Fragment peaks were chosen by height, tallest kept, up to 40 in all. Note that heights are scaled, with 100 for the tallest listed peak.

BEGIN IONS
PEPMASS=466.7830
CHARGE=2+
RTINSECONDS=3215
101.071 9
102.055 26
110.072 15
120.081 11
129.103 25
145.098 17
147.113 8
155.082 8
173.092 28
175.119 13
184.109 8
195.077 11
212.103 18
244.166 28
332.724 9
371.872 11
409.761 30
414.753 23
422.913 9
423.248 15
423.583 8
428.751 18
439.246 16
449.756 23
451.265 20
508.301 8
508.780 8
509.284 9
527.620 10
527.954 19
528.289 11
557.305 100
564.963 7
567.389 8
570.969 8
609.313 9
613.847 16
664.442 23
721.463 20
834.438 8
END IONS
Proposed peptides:
1. NPGPPILPK: near certain
Explained intensity: 28%
Bond coverage: 6 of 8
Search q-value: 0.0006
Neutral mass: 931.551 Da
Residues whose order the peaks leave open: P5-L7
Peak annotations:
409.761	y8++
244.166	y2
129.103	y1-H2O
664.442	y6
721.463	y7
212.103	b2
195.077	b2-NH3
332.724	y6++
567.389	y5
184.109	a2
147.113	y1

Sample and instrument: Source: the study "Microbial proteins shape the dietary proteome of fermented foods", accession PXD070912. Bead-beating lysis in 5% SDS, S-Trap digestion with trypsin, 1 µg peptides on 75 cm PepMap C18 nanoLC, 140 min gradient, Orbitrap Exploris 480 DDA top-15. Recorded for this sample: material: tempeh; extract: SDS lysate, S-Trap tryptic peptides. Protease used: trypsin. Fragmentation: HCD; instrument: Orbitrap Exploris 480.